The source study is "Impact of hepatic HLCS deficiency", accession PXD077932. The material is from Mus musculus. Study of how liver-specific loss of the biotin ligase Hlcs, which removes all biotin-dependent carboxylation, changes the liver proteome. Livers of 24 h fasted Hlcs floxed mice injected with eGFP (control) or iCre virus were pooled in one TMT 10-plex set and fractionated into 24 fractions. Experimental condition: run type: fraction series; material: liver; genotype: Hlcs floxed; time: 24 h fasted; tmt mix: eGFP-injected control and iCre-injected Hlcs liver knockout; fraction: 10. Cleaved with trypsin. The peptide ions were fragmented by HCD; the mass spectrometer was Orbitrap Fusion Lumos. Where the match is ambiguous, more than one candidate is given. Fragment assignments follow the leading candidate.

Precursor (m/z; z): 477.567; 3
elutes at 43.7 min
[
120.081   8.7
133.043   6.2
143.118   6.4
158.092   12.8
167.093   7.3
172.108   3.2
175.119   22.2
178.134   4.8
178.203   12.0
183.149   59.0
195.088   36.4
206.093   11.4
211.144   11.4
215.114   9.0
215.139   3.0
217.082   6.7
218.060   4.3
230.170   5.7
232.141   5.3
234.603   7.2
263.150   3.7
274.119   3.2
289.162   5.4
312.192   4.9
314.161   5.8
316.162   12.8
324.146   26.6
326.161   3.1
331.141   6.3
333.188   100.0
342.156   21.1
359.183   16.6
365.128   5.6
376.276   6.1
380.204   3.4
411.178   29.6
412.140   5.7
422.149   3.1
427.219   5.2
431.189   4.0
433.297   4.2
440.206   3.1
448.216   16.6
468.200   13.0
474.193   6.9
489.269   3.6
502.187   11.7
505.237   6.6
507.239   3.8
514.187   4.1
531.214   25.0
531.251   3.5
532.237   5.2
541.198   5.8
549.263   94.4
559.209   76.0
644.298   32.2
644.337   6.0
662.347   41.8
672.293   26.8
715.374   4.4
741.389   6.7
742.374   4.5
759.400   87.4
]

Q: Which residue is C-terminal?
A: Arginine (R)

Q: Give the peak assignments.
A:
175.119  y1
232.141  y2
333.188  y3
448.216  y4
549.263  y5
662.347  y6
759.400  y7
380.204  y7^2+
195.088  b2
342.156  b3
502.187  b4
559.209  b5
672.293  b6
158.092  y1-NH3
215.114  y2-NH3
316.162  y3-NH3
431.189  y4-NH3
531.251  y5-H2O
532.237  y5-NH3
644.337  y6-H2O
741.389  y7-H2O
742.374  y7-NH3
324.146  b3-H2O
541.198  b5-H2O
167.093  a2
314.161  a3
474.193  a4
531.214  a5
644.298  a6
183.149  int IP-CO
211.144  int IP
215.139  int IT
217.082  int TD
218.060  int C[Carbamidomethyl]G
312.192  int PIT
331.141  int C[Carbamidomethyl]GI
365.128  int GFC[Carbamidomethyl]
422.149  int GFC[Carbamidomethyl]G
427.219  int PITD
120.081  imm(F)
133.043  imm(C(cam))

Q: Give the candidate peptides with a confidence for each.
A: HGFC[Carbamidomethyl]GIPITDTGR (prob. 0.99)

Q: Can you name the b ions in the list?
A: b2, b3, b4, b5 and b6.

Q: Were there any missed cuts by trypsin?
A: No, none.

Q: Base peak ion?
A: The ion observed at m/z 333.188 is y3. It represents the last 3 residues (TGR), charge 1+.

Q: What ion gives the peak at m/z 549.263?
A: m/z 549.263: y5, the last 5 residues (TDTGR), charge 1+.